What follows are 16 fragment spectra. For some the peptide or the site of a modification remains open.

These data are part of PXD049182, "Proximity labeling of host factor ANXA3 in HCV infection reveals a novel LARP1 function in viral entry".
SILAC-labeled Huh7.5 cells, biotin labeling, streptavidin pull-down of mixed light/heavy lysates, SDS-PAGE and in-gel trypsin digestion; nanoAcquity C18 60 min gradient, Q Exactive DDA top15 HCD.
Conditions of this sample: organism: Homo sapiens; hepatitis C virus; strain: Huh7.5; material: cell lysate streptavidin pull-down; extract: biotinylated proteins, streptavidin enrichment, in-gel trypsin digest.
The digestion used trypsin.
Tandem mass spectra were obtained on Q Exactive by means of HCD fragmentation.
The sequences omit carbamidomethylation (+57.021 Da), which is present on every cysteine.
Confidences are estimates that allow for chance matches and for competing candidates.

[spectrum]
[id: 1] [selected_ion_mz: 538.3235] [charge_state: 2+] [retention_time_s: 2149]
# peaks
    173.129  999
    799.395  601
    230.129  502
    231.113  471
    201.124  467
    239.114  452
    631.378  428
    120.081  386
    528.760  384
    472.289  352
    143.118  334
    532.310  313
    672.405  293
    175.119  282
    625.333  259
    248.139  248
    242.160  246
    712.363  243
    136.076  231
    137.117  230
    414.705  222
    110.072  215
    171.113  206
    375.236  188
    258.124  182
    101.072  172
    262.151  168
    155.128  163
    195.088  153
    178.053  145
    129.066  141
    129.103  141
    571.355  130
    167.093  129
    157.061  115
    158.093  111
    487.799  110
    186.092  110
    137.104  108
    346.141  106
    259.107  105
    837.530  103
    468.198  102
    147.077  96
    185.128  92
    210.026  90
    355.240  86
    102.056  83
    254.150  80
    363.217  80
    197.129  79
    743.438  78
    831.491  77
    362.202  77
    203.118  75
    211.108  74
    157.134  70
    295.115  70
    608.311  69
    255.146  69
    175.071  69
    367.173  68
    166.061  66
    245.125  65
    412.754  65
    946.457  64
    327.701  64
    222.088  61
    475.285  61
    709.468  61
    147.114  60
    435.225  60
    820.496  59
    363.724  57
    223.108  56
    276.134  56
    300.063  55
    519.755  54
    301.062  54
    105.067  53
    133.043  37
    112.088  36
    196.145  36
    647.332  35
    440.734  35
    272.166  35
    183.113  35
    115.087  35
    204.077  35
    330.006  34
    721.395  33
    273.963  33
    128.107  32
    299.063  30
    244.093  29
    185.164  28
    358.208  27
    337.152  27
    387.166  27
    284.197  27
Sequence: THQALGILSK(+8) (0.75) or anything else (0.25)
Identified fragments:
mz,ion
101.072,imm Q
110.072,imm H
137.117,y1-H2O
155.128,y1
239.114,b2
242.160,y2
355.240,y3
367.173,b3
487.799,y9^2+
608.311,b6
709.468,y7
721.395,b7
820.496,y8-NH3
837.530,y8

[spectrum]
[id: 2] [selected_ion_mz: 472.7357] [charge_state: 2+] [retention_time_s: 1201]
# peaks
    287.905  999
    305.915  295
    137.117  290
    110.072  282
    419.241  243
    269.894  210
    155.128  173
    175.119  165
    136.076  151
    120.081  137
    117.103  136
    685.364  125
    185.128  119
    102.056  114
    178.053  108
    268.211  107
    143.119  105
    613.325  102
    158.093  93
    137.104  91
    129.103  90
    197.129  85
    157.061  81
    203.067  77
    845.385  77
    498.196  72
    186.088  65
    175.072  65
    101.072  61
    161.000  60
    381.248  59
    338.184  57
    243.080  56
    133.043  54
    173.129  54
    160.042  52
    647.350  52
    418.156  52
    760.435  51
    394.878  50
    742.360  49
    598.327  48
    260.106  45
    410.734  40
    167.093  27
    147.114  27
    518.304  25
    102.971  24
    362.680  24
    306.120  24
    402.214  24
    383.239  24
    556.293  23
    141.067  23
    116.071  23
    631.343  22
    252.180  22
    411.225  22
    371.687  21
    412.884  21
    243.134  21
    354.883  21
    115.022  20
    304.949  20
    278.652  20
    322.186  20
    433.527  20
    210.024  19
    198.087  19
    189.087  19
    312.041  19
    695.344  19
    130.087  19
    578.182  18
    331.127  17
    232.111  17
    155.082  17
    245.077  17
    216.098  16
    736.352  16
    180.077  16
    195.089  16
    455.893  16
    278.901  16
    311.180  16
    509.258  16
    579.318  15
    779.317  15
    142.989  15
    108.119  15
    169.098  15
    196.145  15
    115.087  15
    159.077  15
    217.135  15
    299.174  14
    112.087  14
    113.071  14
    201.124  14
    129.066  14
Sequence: VCSTNDLK(+8) (0.90)
Order taken from the database: T4-N5
Identified fragments:
mz,ion
133.043,imm C(cam)
137.117,y1-H2O
155.128,y1
232.111,a2
260.106,b2
268.211,y2
383.239,y3
598.327,y5
685.364,y6
845.385,y7

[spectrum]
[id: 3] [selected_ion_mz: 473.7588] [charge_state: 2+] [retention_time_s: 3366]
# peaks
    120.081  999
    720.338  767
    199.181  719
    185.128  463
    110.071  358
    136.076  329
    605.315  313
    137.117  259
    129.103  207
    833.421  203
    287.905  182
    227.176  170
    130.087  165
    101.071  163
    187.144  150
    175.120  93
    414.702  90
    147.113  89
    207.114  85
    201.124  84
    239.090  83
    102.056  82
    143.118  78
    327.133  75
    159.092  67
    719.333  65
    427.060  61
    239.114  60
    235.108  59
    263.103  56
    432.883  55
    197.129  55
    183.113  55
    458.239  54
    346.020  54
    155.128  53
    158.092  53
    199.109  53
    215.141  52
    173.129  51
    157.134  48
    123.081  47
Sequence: LLDFLCR(+10) (0.99)
Order taken from the database: L5-C6
Identified fragments:
mz,ion
120.081,imm F
185.128,y1
199.181,a2
227.176,b2
235.108,internal DF-CO
263.103,internal DF
458.239,y3
605.315,y4
720.338,y5
833.421,y6

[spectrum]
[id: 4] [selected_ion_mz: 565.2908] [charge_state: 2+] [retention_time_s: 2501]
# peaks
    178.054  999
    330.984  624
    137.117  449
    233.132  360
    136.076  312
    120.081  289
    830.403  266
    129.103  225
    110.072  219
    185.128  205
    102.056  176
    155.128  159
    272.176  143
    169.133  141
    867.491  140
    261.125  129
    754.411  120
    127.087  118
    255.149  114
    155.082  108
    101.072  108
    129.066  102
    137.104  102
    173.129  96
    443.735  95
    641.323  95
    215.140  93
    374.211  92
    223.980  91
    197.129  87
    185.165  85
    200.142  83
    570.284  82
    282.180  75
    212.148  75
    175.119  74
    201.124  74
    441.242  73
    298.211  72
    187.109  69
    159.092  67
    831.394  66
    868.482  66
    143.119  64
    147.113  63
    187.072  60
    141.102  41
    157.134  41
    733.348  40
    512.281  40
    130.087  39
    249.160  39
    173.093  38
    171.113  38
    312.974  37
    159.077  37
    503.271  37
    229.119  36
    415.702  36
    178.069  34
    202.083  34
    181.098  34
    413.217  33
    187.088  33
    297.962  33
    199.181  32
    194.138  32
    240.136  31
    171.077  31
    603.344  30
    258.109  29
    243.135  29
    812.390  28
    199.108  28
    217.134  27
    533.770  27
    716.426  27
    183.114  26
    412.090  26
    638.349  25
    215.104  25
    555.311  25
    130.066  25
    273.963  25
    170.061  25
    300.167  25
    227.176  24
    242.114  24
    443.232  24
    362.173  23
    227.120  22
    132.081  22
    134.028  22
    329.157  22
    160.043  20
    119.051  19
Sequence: WLPYEAGQR(+10) (0.60) or anything else (0.40)
Identified fragments:
mz,ion
101.072,imm Q
102.056,imm E
136.076,imm Y
159.092,imm W
185.128,y1
272.176,a2
300.167,b2
415.702,y7^2+
441.242,y4
570.284,y5
733.348,y6
812.390,y7-H2O
830.403,y7

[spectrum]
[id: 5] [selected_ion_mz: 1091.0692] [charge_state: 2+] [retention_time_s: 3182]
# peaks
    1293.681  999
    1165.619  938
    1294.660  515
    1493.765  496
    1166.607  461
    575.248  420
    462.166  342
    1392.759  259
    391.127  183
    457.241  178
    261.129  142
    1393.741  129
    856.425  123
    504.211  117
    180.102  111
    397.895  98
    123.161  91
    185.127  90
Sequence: IM(ox)DQAITVGAPVIGLNDSGGAR(+10) (0.90)
Order taken from the database: I1-M2, D3-Q4, I6-T7, G9-A10, P11-I13, G14-D17, S18-A21
Identified fragments:
mz,ion
185.127,y1
261.129,b2
391.127,internal M(ox)DQ
457.241,y5
462.166,internal M(ox)DQA
504.211,b4
575.248,b5
856.425,y9
1165.619,y12
1293.681,y14
1392.759,y15

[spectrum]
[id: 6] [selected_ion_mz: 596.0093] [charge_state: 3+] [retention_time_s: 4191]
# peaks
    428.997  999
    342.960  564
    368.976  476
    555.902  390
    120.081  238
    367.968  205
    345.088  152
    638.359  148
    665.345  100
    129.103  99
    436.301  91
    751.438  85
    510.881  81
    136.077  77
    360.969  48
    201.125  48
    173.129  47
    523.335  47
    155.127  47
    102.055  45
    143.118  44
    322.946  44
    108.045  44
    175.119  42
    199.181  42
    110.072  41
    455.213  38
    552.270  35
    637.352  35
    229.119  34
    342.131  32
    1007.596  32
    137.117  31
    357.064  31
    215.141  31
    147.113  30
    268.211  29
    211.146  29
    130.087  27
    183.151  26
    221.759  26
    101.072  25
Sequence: LPEDPLLSGLLDSPALK(+8) (0.90)
Order taken from the database: L1-P2, E3-D4, L7-L10, P14-A15
Identified fragments:
mz,ion
102.055,imm E
137.117,y1-H2O
155.127,y1
183.151,a2
211.146,b2
268.211,y2
436.301,y4
455.213,b4
523.335,y5
552.270,b5
637.352,a6
638.359,y6
665.345,b6
751.438,y7

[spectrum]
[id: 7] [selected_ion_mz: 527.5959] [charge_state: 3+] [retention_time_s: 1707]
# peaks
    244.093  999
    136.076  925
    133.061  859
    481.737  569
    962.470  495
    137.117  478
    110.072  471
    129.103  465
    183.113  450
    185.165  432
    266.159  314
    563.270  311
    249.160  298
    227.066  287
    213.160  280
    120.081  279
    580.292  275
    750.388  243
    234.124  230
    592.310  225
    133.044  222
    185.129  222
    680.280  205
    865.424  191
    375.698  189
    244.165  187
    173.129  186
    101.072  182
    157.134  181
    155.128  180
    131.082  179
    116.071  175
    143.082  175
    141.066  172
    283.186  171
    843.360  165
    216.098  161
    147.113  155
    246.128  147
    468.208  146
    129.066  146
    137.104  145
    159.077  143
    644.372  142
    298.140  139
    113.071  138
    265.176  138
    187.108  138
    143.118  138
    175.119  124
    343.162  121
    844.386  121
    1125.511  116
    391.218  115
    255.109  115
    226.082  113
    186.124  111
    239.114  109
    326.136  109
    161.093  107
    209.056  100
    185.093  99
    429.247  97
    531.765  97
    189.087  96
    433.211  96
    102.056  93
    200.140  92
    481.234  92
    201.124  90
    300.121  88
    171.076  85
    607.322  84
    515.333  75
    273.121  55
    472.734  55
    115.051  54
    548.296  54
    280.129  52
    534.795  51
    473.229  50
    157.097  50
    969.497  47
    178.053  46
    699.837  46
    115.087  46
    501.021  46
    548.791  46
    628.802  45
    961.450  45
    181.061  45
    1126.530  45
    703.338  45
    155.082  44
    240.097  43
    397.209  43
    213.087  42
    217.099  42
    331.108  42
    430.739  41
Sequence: DQVIYPDGR(+10)EDQK(+8) (0.99)
Order taken from the database: D1-Q2, G8-D11
Identified fragments:
mz,ion
101.072,imm Q
102.056,imm E
136.076,imm Y
137.117,y1-H2O
155.128,y1
216.098,a2
226.082,b2-H2O
227.066,b2-NH3
244.093,b2
265.176,y2-H2O
266.159,y2-NH3
283.186,y2
326.136,b3-NH3
343.162,b3
375.698,y6^2+
433.211,y7^2+
468.208,internal DGR(+10)E
472.734,y8-H2O^2+
473.229,y8-NH3^2+
481.737,y8^2+
563.270,y9^2+
750.388,y6
962.470,y8

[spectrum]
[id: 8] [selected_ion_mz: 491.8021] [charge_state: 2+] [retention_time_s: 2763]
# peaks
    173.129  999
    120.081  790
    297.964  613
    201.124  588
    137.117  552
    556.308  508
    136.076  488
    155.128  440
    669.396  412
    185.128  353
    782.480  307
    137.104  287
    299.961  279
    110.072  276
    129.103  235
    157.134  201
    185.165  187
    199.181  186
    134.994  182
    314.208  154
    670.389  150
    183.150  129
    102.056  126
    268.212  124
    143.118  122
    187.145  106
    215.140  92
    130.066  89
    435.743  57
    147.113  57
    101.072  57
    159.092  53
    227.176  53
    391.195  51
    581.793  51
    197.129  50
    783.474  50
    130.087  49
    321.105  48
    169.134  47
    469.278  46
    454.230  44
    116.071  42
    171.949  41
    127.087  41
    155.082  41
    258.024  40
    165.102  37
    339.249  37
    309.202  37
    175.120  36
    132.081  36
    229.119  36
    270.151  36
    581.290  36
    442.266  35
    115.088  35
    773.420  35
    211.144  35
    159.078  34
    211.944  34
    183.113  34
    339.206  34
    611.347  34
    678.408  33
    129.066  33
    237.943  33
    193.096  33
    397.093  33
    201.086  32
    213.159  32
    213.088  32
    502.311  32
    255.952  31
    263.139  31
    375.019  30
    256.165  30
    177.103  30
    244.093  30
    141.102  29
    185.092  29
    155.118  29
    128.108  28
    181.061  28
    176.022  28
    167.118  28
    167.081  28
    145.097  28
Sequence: SLLLSVNAR(+10) (0.99)
Order taken from the database: S1-L2, V6-N7
Identified fragments:
mz,ion
167.118,y1-H2O
173.129,a2
183.113,b2-H2O
185.128,y1
201.124,b2
256.165,y2
314.208,b3
469.278,y4
556.308,y5
669.396,y6
782.480,y7

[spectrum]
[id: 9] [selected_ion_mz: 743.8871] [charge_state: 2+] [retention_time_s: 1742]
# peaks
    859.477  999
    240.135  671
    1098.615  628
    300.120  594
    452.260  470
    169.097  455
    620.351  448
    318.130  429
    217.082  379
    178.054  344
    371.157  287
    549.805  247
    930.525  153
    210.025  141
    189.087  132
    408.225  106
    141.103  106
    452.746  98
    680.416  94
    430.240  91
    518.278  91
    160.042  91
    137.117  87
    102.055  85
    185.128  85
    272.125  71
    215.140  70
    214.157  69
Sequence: SETAPAAPAAPAPAEK(+8) (0.90)
Order taken from the database: S1-E2, P5-A7, P8-A10, P11-A12, P13-K16
Identified fragments:
mz,ion
102.055,imm E
137.117,y1-H2O
141.103,internal AP-CO
169.097,internal AP
189.087,a2
217.082,b2
240.135,internal APA
300.120,b3-H2O
318.130,b3
371.157,b4-H2O
408.225,internal PAAPA
430.240,y9^2+
452.260,y4
549.805,y12^2+
620.351,y6
859.477,y9
1098.615,y12

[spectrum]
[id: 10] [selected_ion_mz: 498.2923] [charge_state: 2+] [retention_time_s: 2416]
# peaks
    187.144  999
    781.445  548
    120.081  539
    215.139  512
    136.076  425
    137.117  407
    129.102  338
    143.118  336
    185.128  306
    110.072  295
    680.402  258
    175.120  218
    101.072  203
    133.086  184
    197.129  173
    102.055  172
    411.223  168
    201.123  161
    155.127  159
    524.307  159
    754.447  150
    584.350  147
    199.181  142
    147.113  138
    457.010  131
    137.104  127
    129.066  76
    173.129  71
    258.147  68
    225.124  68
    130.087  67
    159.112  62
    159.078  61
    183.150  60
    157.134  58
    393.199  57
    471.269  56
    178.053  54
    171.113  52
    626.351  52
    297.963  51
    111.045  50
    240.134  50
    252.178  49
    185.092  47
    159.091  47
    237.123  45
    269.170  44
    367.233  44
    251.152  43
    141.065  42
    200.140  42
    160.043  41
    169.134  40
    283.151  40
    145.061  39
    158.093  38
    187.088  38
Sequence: TLTGVLPER(+10) (0.99)
Order taken from the database: T1-L2, G4-V5, P7-E8
Identified fragments:
mz,ion
102.055,imm E
185.128,y1
187.144,a2
197.129,b2-H2O
215.139,b2
240.134,internal TGV-H2O
258.147,internal TGV
367.233,internal GVLP
411.223,y3
524.307,y4
680.402,y6
781.445,y7

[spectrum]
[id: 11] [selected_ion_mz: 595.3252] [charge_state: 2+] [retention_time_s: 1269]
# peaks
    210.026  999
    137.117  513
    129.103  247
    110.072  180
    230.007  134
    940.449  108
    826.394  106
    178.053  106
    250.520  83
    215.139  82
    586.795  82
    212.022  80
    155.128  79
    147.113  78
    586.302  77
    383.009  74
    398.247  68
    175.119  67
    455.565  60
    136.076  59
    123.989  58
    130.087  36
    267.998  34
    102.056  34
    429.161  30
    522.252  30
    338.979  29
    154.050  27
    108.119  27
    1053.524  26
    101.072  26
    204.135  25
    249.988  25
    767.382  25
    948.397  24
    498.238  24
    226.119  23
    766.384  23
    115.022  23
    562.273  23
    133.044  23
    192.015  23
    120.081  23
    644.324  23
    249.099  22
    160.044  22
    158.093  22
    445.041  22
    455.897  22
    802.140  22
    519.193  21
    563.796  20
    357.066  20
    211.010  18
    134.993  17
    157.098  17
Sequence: K(+8)INPSEDVGSK(+8) (0.65) or anything else (0.35)
Identified fragments:
mz,ion
102.056,imm E
137.117,y1-H2O
155.128,y1
398.247,y4
826.394,y8
940.449,y9
1053.524,y10

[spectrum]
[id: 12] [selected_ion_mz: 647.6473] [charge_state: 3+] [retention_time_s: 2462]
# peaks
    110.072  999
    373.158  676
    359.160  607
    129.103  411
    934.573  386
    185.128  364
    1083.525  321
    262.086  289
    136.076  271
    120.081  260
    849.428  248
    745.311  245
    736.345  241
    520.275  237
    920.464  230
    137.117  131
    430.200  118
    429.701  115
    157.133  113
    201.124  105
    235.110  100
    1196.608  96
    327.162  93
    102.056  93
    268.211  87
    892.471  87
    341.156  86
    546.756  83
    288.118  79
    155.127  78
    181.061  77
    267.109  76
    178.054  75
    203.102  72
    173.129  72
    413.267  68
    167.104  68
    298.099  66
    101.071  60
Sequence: HEM(ox)PPHIYAITDTAYR(+10) (0.98)
Order taken from the database: H1-E2, M3-H6, T11-D12, T13-Y15
Identified fragments:
mz,ion
102.056,imm E
110.072,imm H
136.076,imm Y
185.128,y1
235.110,internal YA
267.109,b2
288.118,internal DTA
373.158,b6^2+
429.701,b7^2+
430.200,b7^2+ 13C
520.275,y4
546.756,b9^2+
736.345,y6
745.311,b6
849.428,y7
920.464,y8
1083.525,y9
1196.608,y10

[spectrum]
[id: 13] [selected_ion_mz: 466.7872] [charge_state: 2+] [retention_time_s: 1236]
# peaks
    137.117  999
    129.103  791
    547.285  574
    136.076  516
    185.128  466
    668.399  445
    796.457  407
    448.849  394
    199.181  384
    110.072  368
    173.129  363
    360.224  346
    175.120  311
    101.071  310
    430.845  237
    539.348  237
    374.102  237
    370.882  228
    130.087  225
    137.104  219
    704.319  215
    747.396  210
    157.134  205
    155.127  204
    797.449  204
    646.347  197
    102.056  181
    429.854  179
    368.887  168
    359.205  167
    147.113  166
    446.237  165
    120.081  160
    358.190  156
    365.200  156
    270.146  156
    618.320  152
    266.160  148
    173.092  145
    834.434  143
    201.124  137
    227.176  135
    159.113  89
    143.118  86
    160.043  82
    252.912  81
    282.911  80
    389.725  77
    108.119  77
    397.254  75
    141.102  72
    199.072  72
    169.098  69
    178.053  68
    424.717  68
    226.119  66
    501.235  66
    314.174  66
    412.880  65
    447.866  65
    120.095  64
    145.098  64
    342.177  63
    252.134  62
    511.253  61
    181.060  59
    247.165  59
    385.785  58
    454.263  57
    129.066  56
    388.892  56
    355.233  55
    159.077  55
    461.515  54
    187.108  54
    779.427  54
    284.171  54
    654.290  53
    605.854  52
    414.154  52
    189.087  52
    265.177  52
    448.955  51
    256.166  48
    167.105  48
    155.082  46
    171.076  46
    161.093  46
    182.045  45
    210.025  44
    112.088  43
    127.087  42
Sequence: K(+8)QEALVAR(+10) (0.90)
Order taken from the database: A4-L5
Identified fragments:
mz,ion
101.071,imm Q
102.056,imm E
185.128,y1
247.165,b2-H2O
256.166,y2
265.177,b2
355.233,y3
389.725,y7-H2O^2+
539.348,y5
668.399,y6
779.427,y7-NH3
796.457,y7

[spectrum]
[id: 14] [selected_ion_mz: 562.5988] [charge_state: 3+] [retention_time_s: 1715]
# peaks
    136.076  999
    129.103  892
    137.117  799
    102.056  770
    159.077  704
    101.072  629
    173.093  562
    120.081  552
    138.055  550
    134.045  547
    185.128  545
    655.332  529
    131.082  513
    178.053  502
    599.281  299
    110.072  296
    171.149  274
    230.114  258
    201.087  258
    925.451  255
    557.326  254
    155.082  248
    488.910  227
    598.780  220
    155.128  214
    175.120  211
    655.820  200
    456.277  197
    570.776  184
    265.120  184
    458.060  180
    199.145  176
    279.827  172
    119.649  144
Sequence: SAAM(ox)LGNSEDHTALSR(+10) (0.90)
Order taken from the database: S1-A2, G6-H11, A13-S15
Identified fragments:
mz,ion
102.056,imm E
110.072,imm H
131.082,a2
159.077,b2
185.128,y1
230.114,b3
456.277,y4
557.326,y5
598.780,y11^2+
599.281,y11^2+ 13C
655.332,y12^2+

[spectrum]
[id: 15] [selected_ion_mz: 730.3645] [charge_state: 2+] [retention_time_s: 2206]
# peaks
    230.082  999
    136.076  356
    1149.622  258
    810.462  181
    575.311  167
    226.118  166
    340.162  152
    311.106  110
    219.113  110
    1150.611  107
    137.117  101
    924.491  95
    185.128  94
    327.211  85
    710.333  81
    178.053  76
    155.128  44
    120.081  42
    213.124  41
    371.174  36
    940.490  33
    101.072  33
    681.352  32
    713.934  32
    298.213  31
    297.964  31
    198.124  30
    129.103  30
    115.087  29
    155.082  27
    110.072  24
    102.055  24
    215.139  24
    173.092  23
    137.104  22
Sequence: YM(ox)PQNPCIIATK(+8) (0.75) or anything else (0.25)
Identified fragments:
mz,ion
101.072,imm Q
136.076,imm Y
137.117,y1-H2O
155.128,y1
298.213,internal IIA
311.106,b2
327.211,y3
340.162,internal PQN
371.174,internal PCI
575.311,y10^2+
810.462,y7
924.491,y8
1149.622,y10

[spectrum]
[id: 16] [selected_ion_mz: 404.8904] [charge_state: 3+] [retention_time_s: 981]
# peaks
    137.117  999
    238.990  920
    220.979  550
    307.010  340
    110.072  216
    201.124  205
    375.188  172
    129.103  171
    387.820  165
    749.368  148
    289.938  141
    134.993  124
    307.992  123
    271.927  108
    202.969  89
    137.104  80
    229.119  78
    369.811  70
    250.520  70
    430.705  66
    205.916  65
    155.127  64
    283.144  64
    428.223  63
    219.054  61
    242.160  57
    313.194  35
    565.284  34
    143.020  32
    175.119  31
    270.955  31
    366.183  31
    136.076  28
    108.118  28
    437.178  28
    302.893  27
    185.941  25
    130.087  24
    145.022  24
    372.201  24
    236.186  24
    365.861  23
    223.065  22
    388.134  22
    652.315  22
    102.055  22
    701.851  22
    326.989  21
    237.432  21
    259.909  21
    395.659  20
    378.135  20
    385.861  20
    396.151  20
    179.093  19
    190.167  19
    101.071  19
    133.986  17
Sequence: VK(+8)VEPSHDASK(+8) (0.99)
Order taken from the database: V1-K2, V3-E4
Identified fragments:
mz,ion
102.055,imm E
110.072,imm H
137.117,y1-H2O
155.127,y1
236.186,b2
242.160,y2
283.144,y5^2+
313.194,y3
366.183,y7-H2O^2+
375.188,y7^2+
428.223,y4
430.705,y8-H2O^2+
565.284,y5
652.315,y6
749.368,y7